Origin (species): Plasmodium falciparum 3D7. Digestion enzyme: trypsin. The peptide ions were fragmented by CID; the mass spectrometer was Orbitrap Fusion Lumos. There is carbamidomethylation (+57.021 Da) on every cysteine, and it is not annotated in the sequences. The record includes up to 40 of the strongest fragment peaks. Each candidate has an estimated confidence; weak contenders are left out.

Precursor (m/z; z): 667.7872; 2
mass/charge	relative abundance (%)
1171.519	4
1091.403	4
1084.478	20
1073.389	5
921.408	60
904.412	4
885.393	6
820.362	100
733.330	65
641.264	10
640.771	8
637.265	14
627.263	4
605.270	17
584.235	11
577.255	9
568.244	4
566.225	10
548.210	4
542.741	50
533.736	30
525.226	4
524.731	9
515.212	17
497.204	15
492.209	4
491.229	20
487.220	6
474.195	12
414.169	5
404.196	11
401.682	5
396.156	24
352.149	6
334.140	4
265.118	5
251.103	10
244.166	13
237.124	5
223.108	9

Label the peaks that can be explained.
223.11 a2+ | 237.12 internal YT-CO | 244.17 y2+ | 251.10 b2+ | 265.12 internal YT | 334.14 internal SYT-H2O | 352.15 internal SYT | 396.16 b3-H2O+ | 401.68 y8-H2O++ | 404.20 y3+ | 414.17 b3+ | 487.22 a4+ | 491.23 y4+ | 497.20 b4-H2O+ | 515.21 b4+ | 533.74 y10-H2O++ | 542.74 y10++ | 577.26 y11-H2O++ | 584.24 b5-H2O+ | 605.27 y5+ | 733.33 y7+ | 820.36 y8+ | 921.41 y9+ | 1073.39 b10-H2O+ | 1084.48 y10+ | 1091.40 b10+ | 1171.52 y11+

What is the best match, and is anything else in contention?
YSYTSAGNSCPK
Confidence: firm

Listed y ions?
y2, y3, y4, y5, y7, y8, y9, y10 and y11.

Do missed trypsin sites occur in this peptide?
None present.

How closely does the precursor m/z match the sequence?
The error is -0.8 ppm, given a calculated m/z of 667.7877.

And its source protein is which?
Serine-repeat antigen protein 6 (SERA6, Q9TY96), residues 711 to 722.